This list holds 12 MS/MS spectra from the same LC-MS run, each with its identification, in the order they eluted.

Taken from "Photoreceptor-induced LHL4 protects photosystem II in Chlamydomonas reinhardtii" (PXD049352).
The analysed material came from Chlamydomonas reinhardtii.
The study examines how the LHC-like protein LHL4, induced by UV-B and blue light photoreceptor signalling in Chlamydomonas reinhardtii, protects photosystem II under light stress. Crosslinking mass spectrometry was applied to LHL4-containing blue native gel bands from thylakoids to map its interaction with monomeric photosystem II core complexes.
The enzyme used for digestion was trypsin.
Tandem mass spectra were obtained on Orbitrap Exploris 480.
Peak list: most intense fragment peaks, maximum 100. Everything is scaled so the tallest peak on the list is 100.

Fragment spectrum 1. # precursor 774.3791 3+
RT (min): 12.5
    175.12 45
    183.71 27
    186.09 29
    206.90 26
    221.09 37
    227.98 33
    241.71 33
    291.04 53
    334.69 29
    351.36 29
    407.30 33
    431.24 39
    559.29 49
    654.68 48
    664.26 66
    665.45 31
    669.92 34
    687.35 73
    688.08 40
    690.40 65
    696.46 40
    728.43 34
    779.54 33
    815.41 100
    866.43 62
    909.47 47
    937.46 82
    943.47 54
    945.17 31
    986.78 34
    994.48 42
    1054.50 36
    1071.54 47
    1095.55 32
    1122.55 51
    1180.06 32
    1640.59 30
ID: RPGAGGAAGGGGAGQQQQQQQQQR
Estimated probability: 90%
Mass error: +1.1 ppm
Bonds covered: 11 of 23
Order not shown by the fragments: R1-G12
Marked peaks:
175.12 y(1)
431.24 y(3)
559.29 y(4)
687.35 y(5)
815.41 y(6)
943.47 y(7)
1071.54 y(8)
866.43 b(12)
937.46 b(13)
994.48 b(14)
1122.55 b(15)
1054.50 y(8)-NH3
909.47 a(13)
186.09 internal-GQ

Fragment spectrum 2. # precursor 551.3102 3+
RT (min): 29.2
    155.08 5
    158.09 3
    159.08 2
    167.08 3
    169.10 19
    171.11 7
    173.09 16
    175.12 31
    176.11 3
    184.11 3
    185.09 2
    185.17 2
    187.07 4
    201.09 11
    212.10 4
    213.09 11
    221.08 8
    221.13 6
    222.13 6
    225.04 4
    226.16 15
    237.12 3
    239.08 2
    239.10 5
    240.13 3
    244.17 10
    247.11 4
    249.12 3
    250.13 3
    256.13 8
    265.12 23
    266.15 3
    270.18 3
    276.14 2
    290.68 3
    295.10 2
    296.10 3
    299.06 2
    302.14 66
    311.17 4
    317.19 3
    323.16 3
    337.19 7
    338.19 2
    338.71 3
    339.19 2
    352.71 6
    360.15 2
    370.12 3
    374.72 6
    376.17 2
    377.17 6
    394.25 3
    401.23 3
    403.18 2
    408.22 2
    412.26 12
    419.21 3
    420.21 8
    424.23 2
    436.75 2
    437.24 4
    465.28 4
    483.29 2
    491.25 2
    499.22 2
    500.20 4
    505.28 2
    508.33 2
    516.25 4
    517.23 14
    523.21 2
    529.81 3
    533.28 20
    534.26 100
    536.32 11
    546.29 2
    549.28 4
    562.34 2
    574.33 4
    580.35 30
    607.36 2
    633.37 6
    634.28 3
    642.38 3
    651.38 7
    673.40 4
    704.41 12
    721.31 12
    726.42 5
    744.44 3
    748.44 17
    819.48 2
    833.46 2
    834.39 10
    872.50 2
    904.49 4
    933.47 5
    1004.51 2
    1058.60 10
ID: AEPAPKPAAAPAPAPAPK
Estimated probability: 99%
Mass error: -0.3 ppm
Bonds covered: 10 of 17
Order not shown by the fragments: A1-E2, P3-A4, P5-K6, P7-A9, P15-A16, P17-K18
Marked peaks:
244.17 y(2)
412.26 y(4)
483.29 y(5)
580.35 y(6)
290.68 y(6) 2+
651.38 y(7)
748.44 y(8)
374.72 y(8) 2+
819.48 y(9)
1058.60 y(12)
529.81 y(12) 2+
642.38 y(14) 2+
726.42 y(16) 2+
201.09 b(2)
833.46 b(9)
904.49 b(10)
226.16 y(2)-H2O
394.25 y(4)-H2O
437.24 y(10)-NH3 2+
337.19 b(7)-H2O 2+
408.22 b(9)-H2O 2+
173.09 a(2)
240.13 internal-PAA
266.15 internal-PAP
311.17 internal-PAAA
465.28 internal-PKPAA
505.28 internal-PAPAPA
536.32 internal-PKPAAA
562.34 internal-PAPKPA

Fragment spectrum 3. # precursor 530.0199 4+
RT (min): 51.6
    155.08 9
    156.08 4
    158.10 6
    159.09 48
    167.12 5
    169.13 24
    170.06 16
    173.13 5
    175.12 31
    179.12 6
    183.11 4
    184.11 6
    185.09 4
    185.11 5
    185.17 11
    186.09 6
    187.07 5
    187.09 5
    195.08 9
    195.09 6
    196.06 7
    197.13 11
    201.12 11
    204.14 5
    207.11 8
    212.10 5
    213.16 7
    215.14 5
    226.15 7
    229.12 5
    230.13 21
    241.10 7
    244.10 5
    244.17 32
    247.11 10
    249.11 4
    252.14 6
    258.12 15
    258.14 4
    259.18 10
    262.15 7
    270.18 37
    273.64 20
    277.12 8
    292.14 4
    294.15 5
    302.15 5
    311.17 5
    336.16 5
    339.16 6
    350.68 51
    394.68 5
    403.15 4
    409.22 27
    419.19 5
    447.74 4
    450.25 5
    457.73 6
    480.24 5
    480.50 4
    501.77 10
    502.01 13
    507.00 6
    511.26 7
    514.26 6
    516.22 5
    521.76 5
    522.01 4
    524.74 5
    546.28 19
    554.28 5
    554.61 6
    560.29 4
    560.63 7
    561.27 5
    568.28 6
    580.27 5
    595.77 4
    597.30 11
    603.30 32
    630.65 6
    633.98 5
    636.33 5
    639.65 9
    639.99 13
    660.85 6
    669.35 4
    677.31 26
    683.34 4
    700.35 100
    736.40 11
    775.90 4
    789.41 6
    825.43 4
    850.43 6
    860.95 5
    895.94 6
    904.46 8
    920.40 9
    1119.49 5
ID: NPVETSFEKWAKPGHFSR
Estimated probability: 99%
Mass error: +0.7 ppm
Bonds covered: 9 of 17
Order not shown by the fragments: N1-P2, E4-W10, A11-K12
Marked peaks:
175.12 y(1)
262.15 y(2)
409.22 y(3)
546.28 y(4)
273.64 y(4) 2+
603.30 y(5)
302.15 y(5) 2+
700.35 y(6)
350.68 y(6) 2+
450.25 y(8) 2+
212.10 b(2)
311.17 b(3)
195.08 b(2)-NH3
294.15 b(3)-NH3
184.11 a(2)
292.14 internal-PGH
336.16 internal-TSF
159.09 imm W

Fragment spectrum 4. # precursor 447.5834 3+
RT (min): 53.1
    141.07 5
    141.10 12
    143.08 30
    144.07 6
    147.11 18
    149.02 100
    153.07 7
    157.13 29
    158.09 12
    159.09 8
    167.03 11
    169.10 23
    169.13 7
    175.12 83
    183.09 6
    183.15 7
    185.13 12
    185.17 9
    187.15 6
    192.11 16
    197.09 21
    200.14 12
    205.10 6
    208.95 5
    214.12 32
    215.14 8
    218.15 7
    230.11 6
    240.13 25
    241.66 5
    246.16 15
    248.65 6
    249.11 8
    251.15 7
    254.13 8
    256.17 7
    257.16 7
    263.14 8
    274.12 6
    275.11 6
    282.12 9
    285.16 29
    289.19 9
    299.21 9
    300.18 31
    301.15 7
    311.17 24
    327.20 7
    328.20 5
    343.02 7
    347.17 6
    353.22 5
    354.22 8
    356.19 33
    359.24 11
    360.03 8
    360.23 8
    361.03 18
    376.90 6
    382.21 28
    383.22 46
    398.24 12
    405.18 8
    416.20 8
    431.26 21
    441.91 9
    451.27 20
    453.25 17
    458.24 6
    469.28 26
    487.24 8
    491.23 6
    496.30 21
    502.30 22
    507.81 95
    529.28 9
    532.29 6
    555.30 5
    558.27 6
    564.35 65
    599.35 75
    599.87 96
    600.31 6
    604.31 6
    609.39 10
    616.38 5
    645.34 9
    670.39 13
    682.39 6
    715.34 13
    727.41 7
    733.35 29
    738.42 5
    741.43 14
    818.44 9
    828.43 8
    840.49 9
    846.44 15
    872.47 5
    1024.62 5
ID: AAAAAIMAAPAAAAAK
Estimated probability: 99%
Mass error: +0.1 ppm
Bonds covered: 14 of 15
Order not shown by the fragments: none
Marked peaks:
147.11 y(1)
218.15 y(2)
289.19 y(3)
360.23 y(4)
431.26 y(5)
502.30 y(6)
599.35 y(7)
300.18 y(7) 2+
670.39 y(8)
741.43 y(9)
872.47 y(10)
143.08 b(2)
214.12 b(3)
285.16 b(4)
356.19 b(5)
469.28 b(6)
600.31 b(7)
200.14 y(2)-H2O
451.27 b(6)-H2O
257.16 a(4)
328.20 a(5)
441.91 prec-NH3 3+
240.13 internal-AAP
256.17 internal-AAI
274.12 internal-MAA
311.17 internal-AAPA
327.20 internal-AAAI
382.21 internal-PAAAA
453.25 internal-PAAAAA

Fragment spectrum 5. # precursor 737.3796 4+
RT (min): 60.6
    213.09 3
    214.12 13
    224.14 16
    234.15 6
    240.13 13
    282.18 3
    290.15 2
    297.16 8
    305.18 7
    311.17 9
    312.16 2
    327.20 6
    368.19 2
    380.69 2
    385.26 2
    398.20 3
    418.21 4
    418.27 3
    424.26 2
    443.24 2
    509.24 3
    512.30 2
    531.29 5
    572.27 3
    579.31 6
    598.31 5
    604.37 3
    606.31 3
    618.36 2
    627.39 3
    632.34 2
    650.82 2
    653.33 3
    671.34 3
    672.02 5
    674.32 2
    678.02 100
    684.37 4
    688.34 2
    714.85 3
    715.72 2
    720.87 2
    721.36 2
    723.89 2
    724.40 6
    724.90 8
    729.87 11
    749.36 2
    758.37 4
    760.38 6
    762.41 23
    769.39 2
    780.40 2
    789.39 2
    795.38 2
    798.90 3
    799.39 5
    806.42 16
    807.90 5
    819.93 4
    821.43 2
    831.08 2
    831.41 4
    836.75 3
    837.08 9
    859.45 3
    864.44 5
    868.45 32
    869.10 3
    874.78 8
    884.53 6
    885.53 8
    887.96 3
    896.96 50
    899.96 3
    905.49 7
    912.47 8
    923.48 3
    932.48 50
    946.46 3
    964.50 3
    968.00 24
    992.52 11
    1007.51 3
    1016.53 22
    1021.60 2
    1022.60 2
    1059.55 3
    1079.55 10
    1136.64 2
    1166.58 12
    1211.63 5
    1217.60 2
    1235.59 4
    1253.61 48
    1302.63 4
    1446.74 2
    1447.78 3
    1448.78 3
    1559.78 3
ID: NVIIWGNHSSTQYPDVNHGTVGGKPIR
Estimated probability: 90%
Mass error: -0.1 ppm
Bonds covered: 9 of 26
Order not shown by the fragments: N1-V2, I4-Y13, D15-N17, G19-V21, P25-R27
Marked peaks:
385.26 y(3)
627.39 y(6)
884.53 y(9)
1021.60 y(10)
723.89 y(14) 2+
214.12 b(2)
327.20 b(3)
799.39 b(14) 2+
688.34 b(18) 3+
1217.60 b(23) 2+
780.40 b(7)-NH3
1022.60 y(10) iso1

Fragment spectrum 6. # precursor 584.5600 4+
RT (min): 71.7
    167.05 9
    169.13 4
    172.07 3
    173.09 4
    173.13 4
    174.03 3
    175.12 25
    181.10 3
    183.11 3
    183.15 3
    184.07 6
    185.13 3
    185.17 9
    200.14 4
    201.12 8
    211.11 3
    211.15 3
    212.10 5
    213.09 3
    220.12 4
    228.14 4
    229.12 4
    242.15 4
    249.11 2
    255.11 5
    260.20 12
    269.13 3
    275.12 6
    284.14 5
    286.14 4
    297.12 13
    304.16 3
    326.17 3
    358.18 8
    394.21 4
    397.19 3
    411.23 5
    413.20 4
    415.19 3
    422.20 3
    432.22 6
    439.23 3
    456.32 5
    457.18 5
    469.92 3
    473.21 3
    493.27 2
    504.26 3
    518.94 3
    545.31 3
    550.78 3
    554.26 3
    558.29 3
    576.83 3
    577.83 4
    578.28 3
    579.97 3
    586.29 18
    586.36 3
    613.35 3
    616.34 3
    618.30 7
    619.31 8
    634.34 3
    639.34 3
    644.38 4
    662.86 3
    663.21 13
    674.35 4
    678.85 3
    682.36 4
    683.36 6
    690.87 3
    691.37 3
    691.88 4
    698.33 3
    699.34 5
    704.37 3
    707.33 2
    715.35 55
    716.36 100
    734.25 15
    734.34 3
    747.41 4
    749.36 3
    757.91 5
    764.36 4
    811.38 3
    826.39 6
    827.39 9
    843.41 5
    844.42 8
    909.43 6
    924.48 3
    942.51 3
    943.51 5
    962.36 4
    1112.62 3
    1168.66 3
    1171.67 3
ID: GPNGLDLNKLKNDIQPWQER
Estimated probability: 99%
Mass error: +1.2 ppm
Bonds covered: 10 of 19
Order not shown by the fragments: G1-N3, G4-L5, L7-N8, K9-I14
Marked peaks:
175.12 y(1)
304.16 y(2)
432.22 y(3)
618.30 y(4)
715.35 y(5)
358.18 y(5) 2+
843.41 y(6)
422.20 y(6) 2+
518.94 y(12) 3+
269.13 b(3)
439.23 b(5)
554.26 b(6)
415.19 y(3)-NH3
698.33 y(5)-NH3
826.39 y(6)-NH3
413.20 y(6)-H2O 2+
764.36 b(8)-NH3
943.51 b(17)-H2O 2+
411.23 a(5)
286.14 internal-GLD

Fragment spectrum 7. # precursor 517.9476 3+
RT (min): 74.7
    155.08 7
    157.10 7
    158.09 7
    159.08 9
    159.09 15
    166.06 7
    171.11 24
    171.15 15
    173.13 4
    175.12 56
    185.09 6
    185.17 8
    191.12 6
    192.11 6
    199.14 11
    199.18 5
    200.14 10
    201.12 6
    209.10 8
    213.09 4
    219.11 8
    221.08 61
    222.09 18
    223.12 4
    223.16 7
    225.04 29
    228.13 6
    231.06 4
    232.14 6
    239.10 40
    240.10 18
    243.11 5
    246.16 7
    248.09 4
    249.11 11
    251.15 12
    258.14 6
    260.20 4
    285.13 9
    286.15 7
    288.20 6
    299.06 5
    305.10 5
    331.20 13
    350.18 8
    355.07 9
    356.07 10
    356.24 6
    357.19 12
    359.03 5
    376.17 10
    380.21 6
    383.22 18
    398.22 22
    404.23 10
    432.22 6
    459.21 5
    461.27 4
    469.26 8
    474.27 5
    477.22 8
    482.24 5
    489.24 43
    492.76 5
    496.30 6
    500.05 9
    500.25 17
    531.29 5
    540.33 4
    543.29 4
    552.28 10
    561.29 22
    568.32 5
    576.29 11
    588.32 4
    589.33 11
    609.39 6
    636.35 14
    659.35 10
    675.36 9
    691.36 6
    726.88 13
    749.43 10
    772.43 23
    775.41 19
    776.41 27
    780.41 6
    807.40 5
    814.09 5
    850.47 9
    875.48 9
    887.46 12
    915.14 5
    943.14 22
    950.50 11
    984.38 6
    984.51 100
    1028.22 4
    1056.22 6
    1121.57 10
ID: VAFIHPDLGLGGAER
Estimated probability: 99%
Mass error: +0.3 ppm
Bonds covered: 11 of 14
Order not shown by the fragments: F3-I4, G12-E14
Marked peaks:
175.12 y(1)
432.22 y(4)
489.24 y(5)
659.35 y(7)
772.43 y(8)
887.46 y(9)
984.51 y(10)
492.76 y(10) 2+
1121.57 y(11)
561.29 y(11) 2+
691.36 y(13) 2+
726.88 y(14) 2+
171.11 b(2)
568.32 b(5)
780.41 b(7)
950.50 b(9)
158.09 y(1)-NH3
286.15 y(2)-H2O
357.19 y(3)-H2O
552.28 y(11)-H2O 2+
875.48 b(8)-H2O
228.13 internal-GLG
398.22 internal-FIH
469.26 internal-AFIH

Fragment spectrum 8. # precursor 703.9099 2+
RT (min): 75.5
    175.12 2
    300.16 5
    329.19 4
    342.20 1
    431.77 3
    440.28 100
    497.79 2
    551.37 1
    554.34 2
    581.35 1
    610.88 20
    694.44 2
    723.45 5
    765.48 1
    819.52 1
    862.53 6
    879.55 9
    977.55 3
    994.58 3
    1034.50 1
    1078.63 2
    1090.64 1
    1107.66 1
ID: ADILDPALLRPGR
Estimated probability: 99%
Mass error: +0.8 ppm
Bonds covered: 6 of 12
Order not shown by the fragments: A1-D2, P6-R10, P11-G12
Marked peaks:
175.12 y(1)
329.19 y(3)
879.55 y(8)
440.28 y(8) 2+
994.58 y(9)
497.79 y(9) 2+
1107.66 y(10)
554.34 y(10) 2+
610.88 y(11) 2+
300.16 b(3)
1078.63 b(10)
581.35 y(5)-NH3
694.44 y(6)-NH3
765.48 y(7)-NH3
862.53 y(8)-NH3
431.77 y(8)-NH3 2+
977.55 y(9)-NH3
1090.64 y(10)-NH3
342.20 internal-DIL
551.37 internal-PALLR

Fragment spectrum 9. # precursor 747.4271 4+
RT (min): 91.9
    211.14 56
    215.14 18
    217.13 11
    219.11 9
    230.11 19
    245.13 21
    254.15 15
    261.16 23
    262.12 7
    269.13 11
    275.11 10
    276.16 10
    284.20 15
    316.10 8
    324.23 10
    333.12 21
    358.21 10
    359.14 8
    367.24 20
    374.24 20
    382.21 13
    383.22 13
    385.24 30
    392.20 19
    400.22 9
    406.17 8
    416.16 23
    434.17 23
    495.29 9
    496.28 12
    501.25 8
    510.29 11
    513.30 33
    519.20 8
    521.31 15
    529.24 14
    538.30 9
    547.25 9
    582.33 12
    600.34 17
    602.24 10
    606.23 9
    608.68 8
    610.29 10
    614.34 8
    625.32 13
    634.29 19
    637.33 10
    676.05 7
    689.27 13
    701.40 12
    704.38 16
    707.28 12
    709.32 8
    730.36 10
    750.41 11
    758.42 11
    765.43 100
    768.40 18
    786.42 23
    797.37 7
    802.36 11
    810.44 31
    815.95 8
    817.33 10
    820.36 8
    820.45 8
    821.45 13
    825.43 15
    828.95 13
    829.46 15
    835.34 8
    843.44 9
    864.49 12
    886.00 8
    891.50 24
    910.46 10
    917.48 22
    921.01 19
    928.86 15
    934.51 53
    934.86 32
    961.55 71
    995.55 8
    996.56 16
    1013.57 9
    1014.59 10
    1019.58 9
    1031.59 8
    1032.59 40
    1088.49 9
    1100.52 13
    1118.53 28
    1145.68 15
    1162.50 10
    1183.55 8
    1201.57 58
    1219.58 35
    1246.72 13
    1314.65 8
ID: GKPLLGEDGKPLPLTSHTLAPVPFFIGGK
Estimated probability: 90%
Mass error: +3.4 ppm
Bonds covered: 11 of 28
Order not shown by the fragments: G1-D8, G9-K10, P11-L12, P13-H17, P21-V22, P23-F24, G27-K29
Marked peaks:
261.16 y(3)
374.24 y(4)
521.31 y(5)
765.43 y(7)
383.22 y(7) 2+
961.55 y(9)
1032.59 y(10)
1145.68 y(11)
1246.72 y(12)
891.50 y(17) 2+
996.56 y(19) 2+
810.44 b(8)
995.55 b(10)
1013.57 b(20) 2+
676.05 b(20) 3+
538.30 b(11)-NH3 2+
284.20 internal-LLG
324.23 internal-PLL
392.20 internal-PFF
510.29 internal-PLLGE
625.32 internal-PLLGED
637.33 internal-PLTSHT
701.40 internal-PVPFFI

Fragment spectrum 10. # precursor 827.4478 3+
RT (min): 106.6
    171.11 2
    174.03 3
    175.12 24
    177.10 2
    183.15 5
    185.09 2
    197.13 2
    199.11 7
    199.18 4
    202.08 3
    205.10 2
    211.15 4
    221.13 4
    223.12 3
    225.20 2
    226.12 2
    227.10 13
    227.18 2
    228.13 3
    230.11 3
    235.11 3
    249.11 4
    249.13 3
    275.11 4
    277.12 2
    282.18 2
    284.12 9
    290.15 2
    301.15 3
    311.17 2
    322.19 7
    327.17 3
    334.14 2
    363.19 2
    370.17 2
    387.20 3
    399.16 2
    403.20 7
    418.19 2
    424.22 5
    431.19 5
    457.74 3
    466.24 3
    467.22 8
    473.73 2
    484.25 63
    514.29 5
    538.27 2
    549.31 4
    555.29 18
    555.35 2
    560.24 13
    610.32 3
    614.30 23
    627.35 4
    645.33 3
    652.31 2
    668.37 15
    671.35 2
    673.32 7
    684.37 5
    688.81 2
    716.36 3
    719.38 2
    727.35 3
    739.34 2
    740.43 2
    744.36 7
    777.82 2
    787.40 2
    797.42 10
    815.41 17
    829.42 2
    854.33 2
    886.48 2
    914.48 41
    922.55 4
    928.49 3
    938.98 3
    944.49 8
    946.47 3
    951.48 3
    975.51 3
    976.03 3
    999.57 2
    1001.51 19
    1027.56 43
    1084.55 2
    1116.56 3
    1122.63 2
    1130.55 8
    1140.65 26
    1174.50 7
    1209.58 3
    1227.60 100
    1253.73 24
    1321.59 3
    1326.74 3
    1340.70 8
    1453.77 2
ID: KGDLNVGMVLILPEGFELAPPDR
Estimated probability: 99%
Mass error: +2.9 ppm
Bonds covered: 18 of 22
Order not shown by the fragments: K1-D3, L4-V6
Marked peaks:
175.12 y(1)
290.15 y(2)
387.20 y(3)
484.25 y(4)
555.29 y(5)
668.37 y(6)
797.42 y(7)
944.49 y(8)
1001.51 y(9)
1130.55 y(10)
1227.60 y(11)
614.30 y(11) 2+
1340.70 y(12)
1453.77 y(13)
301.15 b(3)
627.35 b(6)
684.37 b(7)
815.41 b(8)
914.48 b(9)
457.74 b(9) 2+
1027.56 b(10)
514.29 b(10) 2+
1140.65 b(11)
1253.73 b(12)
370.17 y(3)-NH3
466.24 y(4)-H2O
467.22 y(4)-NH3
538.27 y(5)-NH3
284.12 b(3)-NH3
199.11 b(4)-NH3 2+
610.32 b(6)-NH3
1122.63 b(11)-H2O
886.48 a(9)
999.57 a(10)
177.10 internal-GF-CO
183.15 internal-LP-CO
199.18 internal-LI-CO
205.10 internal-GF
211.15 internal-LP
227.10 internal-PE
227.18 internal-LI
228.13 internal-LN
249.13 internal-FE-CO
277.12 internal-FE
282.18 internal-LAP
334.14 internal-EGF
431.19 internal-PEGF
560.24 internal-PEGFE
673.32 internal-PEGFEL

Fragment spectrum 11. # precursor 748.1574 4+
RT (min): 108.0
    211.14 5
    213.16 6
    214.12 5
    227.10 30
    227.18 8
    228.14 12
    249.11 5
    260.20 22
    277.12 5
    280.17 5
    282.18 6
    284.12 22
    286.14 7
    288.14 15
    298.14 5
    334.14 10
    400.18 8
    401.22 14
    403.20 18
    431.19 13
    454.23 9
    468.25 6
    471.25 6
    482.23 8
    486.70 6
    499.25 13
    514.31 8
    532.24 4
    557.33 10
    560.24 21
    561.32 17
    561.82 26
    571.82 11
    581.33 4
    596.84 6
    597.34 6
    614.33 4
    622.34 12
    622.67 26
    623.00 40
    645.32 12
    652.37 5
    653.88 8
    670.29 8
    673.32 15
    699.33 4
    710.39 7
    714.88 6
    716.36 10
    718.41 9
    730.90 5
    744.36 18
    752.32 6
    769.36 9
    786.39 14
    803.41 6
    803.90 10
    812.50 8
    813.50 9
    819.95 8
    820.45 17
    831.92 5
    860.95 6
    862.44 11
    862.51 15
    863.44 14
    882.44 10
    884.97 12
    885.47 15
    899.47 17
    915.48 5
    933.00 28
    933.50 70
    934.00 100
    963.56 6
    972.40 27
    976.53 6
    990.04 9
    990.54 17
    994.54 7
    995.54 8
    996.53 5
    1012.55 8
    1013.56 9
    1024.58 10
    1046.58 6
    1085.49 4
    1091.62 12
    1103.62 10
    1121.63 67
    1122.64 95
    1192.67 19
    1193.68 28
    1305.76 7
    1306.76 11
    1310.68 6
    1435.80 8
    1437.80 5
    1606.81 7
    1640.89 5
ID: GDLNVGMVLILPEGFELAPPDRVPAEIK
Estimated probability: 99%
Mass error: +0.4 ppm
Bonds covered: 15 of 27
Order not shown by the fragments: G1-L3, G6-V8, P12-E13, G14-E16, P20-D21, R22-V23, P24-E26, I27-K28
Marked peaks:
260.20 y(2)
557.33 y(5)
812.50 y(7)
1024.58 y(9)
1121.63 y(10)
561.32 y(10) 2+
1192.67 y(11)
596.84 y(11) 2+
1305.76 y(12)
819.95 y(15) 2+
933.00 y(17) 2+
622.34 y(17) 3+
286.14 b(3)
400.18 b(4)
499.25 b(5)
786.39 b(8)
899.47 b(9)
1012.55 b(10)
1103.62 y(10)-H2O
482.23 b(5)-NH3
670.29 b(7)-NH3
769.36 b(8)-NH3
882.44 b(9)-NH3
994.54 b(10)-H2O
282.18 internal-LAP
284.12 internal-PEG
288.14 internal-VGM
298.14 internal-PAE
334.14 internal-EGF
401.22 internal-GMVL
431.19 internal-PEGF
560.24 internal-PEGFE
673.32 internal-PEGFEL
597.34 y(11) 2+ iso1
622.67 y(17) 3+ iso1
623.00 y(17) 3+ iso2
995.54 b(10)-H2O iso1
1013.56 b(10) iso1

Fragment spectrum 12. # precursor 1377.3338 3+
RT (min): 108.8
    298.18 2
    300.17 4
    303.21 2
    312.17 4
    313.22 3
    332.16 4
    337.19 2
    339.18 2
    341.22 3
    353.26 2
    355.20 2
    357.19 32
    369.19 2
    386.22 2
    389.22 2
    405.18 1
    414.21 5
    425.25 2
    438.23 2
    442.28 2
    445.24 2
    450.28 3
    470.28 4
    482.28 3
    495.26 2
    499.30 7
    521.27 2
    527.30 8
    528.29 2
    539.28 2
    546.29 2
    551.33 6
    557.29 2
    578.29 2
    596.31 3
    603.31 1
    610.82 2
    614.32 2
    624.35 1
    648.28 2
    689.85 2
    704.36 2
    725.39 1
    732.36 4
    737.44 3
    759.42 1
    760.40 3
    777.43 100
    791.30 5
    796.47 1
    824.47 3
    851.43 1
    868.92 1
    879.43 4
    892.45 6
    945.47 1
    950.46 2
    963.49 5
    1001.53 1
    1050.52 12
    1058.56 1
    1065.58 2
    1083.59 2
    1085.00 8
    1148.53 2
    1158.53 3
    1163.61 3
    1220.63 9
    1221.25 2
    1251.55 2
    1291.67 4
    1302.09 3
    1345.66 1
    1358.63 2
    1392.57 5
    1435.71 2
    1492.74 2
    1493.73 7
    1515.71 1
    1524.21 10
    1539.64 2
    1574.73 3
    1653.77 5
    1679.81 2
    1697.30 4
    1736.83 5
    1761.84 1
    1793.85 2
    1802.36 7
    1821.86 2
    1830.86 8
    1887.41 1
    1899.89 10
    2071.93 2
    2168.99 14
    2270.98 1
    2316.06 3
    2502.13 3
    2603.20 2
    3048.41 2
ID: GLWLGPLSGTTPAYLTGEFPGDYGWDSAGLSADPETFKR
Estimated probability: 99%
Mass error: +1.2 ppm
Bonds covered: 29 of 38
Order not shown by the fragments: G1-W3, G9-T10, P12-Y14, G17-E18, G21-D22, P34-E35, K38-R39
Marked peaks:
303.21 y(2)
450.28 y(3)
551.33 y(4)
777.43 y(6)
389.22 y(6) 2+
892.45 y(7)
963.49 y(8)
1050.52 y(9)
1163.61 y(10)
1220.63 y(11)
610.82 y(11) 2+
1291.67 y(12)
689.85 y(13) 2+
1493.73 y(14)
1679.81 y(15)
1736.83 y(16)
868.92 y(16) 2+
1899.89 y(17)
950.46 y(17) 2+
2071.93 y(19)
2168.99 y(20)
1085.00 y(20) 2+
2316.06 y(21)
1158.53 y(21) 2+
2502.13 y(23)
1302.09 y(24) 2+
1358.63 y(25) 2+
1524.21 y(28) 2+
1574.73 y(29) 2+
1653.77 y(31) 2+
1697.30 y(32) 2+
1802.36 y(34) 2+
1830.86 y(35) 2+
1887.41 y(36) 2+
357.19 b(3)
470.28 b(4)
527.30 b(5)
624.35 b(6)
737.44 b(7)
824.47 b(8)
1083.59 b(11)
759.42 y(6)-H2O
760.40 y(6)-NH3
945.47 y(8)-H2O
1515.71 y(28)-NH3 2+
1793.85 y(34)-NH3 2+
1821.86 y(35)-H2O 2+
339.18 b(3)-H2O
1065.58 b(11)-H2O
442.28 a(4)
499.30 a(5)
796.47 a(8)
298.18 internal-PLS
300.17 internal-LW
332.16 internal-PAY
355.20 internal-GPLS
445.24 internal-PAYL
546.29 internal-PAYLT
557.29 internal-PLSGTT
603.31 internal-PETFK